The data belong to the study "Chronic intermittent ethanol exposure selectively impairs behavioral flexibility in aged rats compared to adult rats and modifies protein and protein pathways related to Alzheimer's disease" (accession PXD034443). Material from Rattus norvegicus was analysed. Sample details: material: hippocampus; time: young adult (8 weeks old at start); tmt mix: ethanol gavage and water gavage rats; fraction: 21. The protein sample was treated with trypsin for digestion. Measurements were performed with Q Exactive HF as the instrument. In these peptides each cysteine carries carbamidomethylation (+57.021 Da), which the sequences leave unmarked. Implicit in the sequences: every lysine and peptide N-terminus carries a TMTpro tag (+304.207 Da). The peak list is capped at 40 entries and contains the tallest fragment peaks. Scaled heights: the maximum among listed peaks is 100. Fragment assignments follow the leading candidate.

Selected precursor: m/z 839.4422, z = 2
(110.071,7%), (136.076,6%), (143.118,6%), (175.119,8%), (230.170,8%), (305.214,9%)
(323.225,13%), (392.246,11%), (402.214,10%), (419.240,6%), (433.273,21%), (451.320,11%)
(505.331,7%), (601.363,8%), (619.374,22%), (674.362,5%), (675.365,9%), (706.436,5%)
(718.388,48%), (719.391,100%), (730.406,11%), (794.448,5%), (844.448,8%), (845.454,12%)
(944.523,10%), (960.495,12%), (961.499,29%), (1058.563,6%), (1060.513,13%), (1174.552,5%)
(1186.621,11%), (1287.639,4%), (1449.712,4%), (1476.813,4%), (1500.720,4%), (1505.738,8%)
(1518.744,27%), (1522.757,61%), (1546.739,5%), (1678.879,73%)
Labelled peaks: y1 175.119; tag ion 305.214; b1 392.246; y3-NH3 402.214; y3 419.240; b2 505.331; b3-H2O 601.363; b3 619.374; y6 718.388; b6 960.495
Sequence: SLNPEDPTTPFR
Estimated confidence: 0.99
Modified residues: only the fixed ones | Formula: C68[13C]7H117N17[15N]2O24 | Calculated mass: 1676.8694 Da | Precursor error: +0.2 ppm | Intensity explained: 22% | Bonds covered: 6 of 11 | Order not shown by the fragments: P4-D6, P7-T9, P10-F11